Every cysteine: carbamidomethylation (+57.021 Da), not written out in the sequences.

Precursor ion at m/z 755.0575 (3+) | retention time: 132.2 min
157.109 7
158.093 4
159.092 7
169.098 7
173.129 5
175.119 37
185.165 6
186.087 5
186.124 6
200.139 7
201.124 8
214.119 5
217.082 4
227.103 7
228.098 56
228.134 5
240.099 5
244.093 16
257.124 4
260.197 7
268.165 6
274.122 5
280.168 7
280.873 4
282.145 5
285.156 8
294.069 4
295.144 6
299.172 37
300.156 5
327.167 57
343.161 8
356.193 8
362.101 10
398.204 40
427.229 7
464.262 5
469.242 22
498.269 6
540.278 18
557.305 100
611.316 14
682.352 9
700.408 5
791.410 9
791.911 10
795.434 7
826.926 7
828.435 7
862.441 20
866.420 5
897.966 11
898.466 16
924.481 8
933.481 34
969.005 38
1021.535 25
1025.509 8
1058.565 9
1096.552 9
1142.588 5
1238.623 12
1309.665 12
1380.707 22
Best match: [Acetyl]-ANVAAAAAAAAAAAAAANRDPAVDR, 0.90
Modifications: acetylation on the N-terminus | Elemental formula: C93H155N33O33 | Organism: Dicentrarchus labrax | Order not fixed by the main ion series: A1-N2, A9-N18, R19-D20, P21-D24
Interpreted peaks:
157.109 7 y1-H2O
158.093 4 y1-NH3
159.092 7 n/a
169.098 7 int PA
173.129 5 n/a
175.119 37 y1
185.165 6 n/a
186.087 5 int AN
186.124 6 int NV-CO
200.139 7 n/a
201.124 8 n/a
214.119 5 int NV
217.082 4 n/a
227.103 7 n/a
228.098 56 b2
228.134 5 n/a
240.099 5 n/a
244.093 16 n/a
257.124 4 int AAN
260.197 7 n/a
268.165 6 int PAV
274.122 5 n/a
280.168 7 n/a
280.873 4 n/a
282.145 5 n/a
285.156 8 int NVA
294.069 4 n/a
295.144 6 n/a
299.172 37 a3
300.156 5 n/a
327.167 57 b3
343.161 8 n/a
356.193 8 int NVAA
362.101 10 n/a
398.204 40 b4
427.229 7 n/a
464.262 5 n/a
469.242 22 b5
498.269 6 n/a
540.278 18 b6
557.305 100 y5
611.316 14 b7
682.352 9 b8
700.408 5 n/a
791.410 9 y17++
791.911 10 y17++ isotope
795.434 7 n/a
826.926 7 y18++
828.435 7 y7
862.441 20 y19++
866.420 5 n/a
897.966 11 y20++
898.466 16 y20++ isotope
924.481 8 n/a
933.481 34 y21++
969.005 38 y22++
1021.535 25 n/a
1025.509 8 n/a
1058.565 9 n/a
1096.552 9 n/a
1142.588 5 n/a
1238.623 12 n/a
1309.665 12 n/a
1380.707 22 n/a

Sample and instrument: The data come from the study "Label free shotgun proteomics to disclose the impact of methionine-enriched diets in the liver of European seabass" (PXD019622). The biological source of the sample is Dicentrarchus labrax. Sample details: material: liver; time: 85 days of feeding. Proteins were proteolysed with trypsin. Which instrument? Q Exactive.